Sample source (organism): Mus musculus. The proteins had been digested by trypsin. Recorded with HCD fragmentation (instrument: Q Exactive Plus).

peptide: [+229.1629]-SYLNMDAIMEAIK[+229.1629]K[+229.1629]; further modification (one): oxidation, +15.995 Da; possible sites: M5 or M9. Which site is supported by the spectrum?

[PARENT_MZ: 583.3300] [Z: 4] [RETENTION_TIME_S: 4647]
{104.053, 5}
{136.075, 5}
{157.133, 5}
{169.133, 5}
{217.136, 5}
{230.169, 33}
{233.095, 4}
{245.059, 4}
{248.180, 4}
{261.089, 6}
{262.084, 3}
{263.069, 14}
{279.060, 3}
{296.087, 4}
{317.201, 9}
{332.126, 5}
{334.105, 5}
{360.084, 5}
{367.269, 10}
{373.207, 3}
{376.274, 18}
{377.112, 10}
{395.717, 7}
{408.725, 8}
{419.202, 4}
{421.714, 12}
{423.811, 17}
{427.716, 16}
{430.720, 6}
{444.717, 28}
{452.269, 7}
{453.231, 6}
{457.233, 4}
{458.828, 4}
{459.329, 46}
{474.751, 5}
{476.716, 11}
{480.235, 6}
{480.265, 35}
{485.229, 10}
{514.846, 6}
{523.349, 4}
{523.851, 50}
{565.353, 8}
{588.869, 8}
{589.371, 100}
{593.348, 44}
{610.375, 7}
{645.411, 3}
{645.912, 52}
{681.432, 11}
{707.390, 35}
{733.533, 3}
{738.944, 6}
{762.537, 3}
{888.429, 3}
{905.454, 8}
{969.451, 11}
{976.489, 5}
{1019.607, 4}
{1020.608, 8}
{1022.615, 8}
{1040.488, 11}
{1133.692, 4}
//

The modification lies on M5, hence [+229.1629]-SYLNM[+15.9949]DAIMEAIK[+229.1629]K[+229.1629]. Judged by y6^2 at 589.371, y7^2 at 645.912 and b7 at 1040.488, the fit is to M5 and not to M9.

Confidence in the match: very strong
Marked peaks:
- 589.37: y6^2
- 645.91: y7^2
- 523.85: y5^2
- 459.33: y4^2
- 593.35: b3
- 480.27: b2
- 707.39: b4
- 230.17: cleaved tag
- 376.27: y1
- 423.81: y3^2
- 263.07: int. M[+15.9949]D
- 1040.49: b7
- 681.43: y8^2
- 969.45: b6
- 377.11: int. NM[+15.9949]D
- 367.27: y2^2
- 317.20: b1
- 905.45: b6-CH4SO
- 565.35: a3
- 452.27: a2
- 261.09: int. ME
- 514.85: y5-H2O^2
- 738.94: y9^2
- 976.49: b7-CH4SO
- 136.08: imm. Y
- 104.05: imm. M
- 332.13: int. MEA
- 334.11: int. M[+15.9949]DA
- 233.10: int. ME-CO
- 733.53: y2
- 262.08: int. NM[+15.9949]